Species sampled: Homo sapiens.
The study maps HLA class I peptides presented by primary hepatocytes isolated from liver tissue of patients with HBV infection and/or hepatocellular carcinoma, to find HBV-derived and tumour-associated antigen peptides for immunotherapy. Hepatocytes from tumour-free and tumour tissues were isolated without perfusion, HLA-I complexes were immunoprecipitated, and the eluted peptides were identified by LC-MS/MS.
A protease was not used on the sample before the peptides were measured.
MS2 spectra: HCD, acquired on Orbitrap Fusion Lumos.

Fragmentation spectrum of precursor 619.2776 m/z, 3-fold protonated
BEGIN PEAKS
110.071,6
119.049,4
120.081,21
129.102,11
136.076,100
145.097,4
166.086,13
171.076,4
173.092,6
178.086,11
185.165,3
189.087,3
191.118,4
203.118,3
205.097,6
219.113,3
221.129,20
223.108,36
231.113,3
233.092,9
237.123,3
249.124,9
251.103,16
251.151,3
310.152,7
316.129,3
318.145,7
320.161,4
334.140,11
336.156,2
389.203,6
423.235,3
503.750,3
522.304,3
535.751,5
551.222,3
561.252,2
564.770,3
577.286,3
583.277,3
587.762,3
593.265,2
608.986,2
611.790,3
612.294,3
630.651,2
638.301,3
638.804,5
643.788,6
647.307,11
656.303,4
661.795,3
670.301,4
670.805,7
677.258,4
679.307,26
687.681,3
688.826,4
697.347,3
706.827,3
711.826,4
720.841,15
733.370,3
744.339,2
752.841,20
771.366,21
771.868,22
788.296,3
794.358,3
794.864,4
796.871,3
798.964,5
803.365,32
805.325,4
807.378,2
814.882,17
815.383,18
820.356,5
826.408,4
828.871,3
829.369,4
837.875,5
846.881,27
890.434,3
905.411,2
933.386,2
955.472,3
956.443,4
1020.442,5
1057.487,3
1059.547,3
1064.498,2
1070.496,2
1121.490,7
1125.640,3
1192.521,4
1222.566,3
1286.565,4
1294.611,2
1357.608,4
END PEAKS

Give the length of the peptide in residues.
The peptide is 16 residues long.

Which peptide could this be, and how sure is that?
YSTFATDDRKEGM[Oxidation]TAF
Confidence in the match: 0.99
Other candidates: none close

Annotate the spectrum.
imm(F) (120.081) | imm(Y) (136.076) | AT-CO internal (145.097) | y1 (166.086) | ST-H2O internal (171.076) | AT internal (173.092) | ST internal (189.087) | y2-H2O (219.113) | TF-CO internal (221.129) | a2 (223.108) | TF-H2O internal (231.113) | b2-H2O (233.092) | y2 (237.123) | TF internal (249.124) | b2 (251.103) | STF-H2O internal (318.145) | y3-H2O (320.161) | b3-H2O (334.140) | STF internal (336.156) | y9-CH4SO^2 (503.750) | y9^2 (535.751) | y10^2 (593.265) | y11-CH4SO^2 (611.790) | y11-CH4SO^2 M+1 (612.294) | y11^2 (643.788) | y12-CH4SO^2 (647.307) | y12-H2O^2 (670.301) | y12^2 (679.307) | y13-CH4SO^2 (720.841) | y13^2 (752.841) | y14-CH4SO^2 (771.366) | y14-CH4SO^2 M+1 (771.868) | y14-H2O^2 (794.358) | y14-H2O^2 M+1 (794.864) | y14^2 (803.365) | y15-CH4SO^2 (814.882) | y15-CH4SO^2 M+1 (815.383) | y15-H2O^2 (837.875) | y15^2 (846.881) | y8 (955.472) | y9 (1070.496) | y11-CH4SO (1222.566) | y11 (1286.565) | y12 (1357.608)

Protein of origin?
Enoyl-CoA hydratase, mitochondrial (ECHS1, P30084), residues 264 to 279.

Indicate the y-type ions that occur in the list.
y1, y2, y8, y9, y10, y11, y12, y13, y14 and y15.

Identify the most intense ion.
mz=136.076; ion=imm(Y); description=the immonium ion of tyrosine

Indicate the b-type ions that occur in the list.
b2.